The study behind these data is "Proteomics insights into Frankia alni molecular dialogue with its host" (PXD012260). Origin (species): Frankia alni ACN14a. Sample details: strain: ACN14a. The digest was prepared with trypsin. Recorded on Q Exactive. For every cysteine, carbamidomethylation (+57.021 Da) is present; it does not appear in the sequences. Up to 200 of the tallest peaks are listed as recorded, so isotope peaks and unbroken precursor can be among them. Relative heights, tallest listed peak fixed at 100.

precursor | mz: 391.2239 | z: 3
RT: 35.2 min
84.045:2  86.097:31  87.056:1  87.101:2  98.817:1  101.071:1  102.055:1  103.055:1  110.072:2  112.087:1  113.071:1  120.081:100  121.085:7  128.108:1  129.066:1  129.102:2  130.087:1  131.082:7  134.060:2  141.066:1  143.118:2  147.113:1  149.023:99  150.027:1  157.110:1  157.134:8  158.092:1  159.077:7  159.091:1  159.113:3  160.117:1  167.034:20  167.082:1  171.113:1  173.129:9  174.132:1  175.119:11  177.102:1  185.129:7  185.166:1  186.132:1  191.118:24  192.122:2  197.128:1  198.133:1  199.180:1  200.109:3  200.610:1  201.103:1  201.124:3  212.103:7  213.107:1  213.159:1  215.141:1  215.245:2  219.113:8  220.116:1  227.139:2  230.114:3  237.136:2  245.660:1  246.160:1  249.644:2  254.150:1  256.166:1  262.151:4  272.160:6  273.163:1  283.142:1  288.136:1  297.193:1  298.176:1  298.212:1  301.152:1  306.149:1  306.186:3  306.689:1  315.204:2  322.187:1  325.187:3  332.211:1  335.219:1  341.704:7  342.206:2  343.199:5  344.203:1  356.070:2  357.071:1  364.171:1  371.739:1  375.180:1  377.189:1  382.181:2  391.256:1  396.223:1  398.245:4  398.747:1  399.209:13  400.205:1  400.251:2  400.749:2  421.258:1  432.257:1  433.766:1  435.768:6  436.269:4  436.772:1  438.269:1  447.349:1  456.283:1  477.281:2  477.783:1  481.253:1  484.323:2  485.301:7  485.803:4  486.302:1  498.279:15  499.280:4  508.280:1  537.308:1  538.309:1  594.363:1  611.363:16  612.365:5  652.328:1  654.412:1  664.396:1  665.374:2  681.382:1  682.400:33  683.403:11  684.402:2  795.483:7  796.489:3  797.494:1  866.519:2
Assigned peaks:
86.097 → immonium L/I
87.101 → immonium L/I M+1
110.072 → immonium H
112.087 → immonium R-NH3
120.081 → immonium F
121.085 → immonium F M+1
131.082 → internal AS-CO
141.066 → internal AS-H2O
157.110 → y1-H2O
157.134 → internal AI-CO
158.092 → y1-NH3
159.077 → internal AS
175.119 → y1
185.129 → internal AI
185.166 → internal LV-CO
186.132 → internal AI M+1
191.118 → a2
192.122 → a2 M+1
200.109 → y3++
200.610 → y3++ M+1
201.103 → b2-H2O
212.103 → internal ASA-H2O
213.107 → internal ASA-H2O M+1
213.159 → internal LV
219.113 → b2
220.116 → b2 M+1
230.114 → internal ASA
237.136 → internal VH
249.644 → y4++
254.150 → internal SAI-H2O
256.166 → internal AIA
262.151 → y2
272.160 → internal SAI
273.163 → internal SAI M+1
288.136 → b3-H2O
298.212 → internal IAL
306.149 → b3
306.186 → y5++
306.689 → y5++ M+1
341.704 → y6++
342.206 → y6++ M+1
343.199 → internal ASAI
344.203 → internal ASAI M+1
382.181 → y3-NH3
398.245 → y7++
398.747 → y7++ M+1
399.209 → y3
421.258 → internal ALVH
433.766 → y8++
477.281 → y9++
477.783 → y9++ M+1
481.253 → y4-NH3
498.279 → y4
499.280 → y4 M+1
611.363 → y5
612.365 → y5 M+1
664.396 → y6-H2O
665.374 → y6-NH3
682.400 → y6
683.403 → y6 M+1
684.402 → y6 M+2
795.483 → y7
796.489 → y7 M+1
797.494 → y7 M+2
866.519 → y8
Best match: FASAIALVHSR 0.99
PTMs: none; Molecular formula: C53H86N16O14; Calculated mass: 1170.6509 Da; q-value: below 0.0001; Protein's organism: Frankia alni; Neutral mass: 1170.650 Da; Order not fixed by the main ion series: F1-A2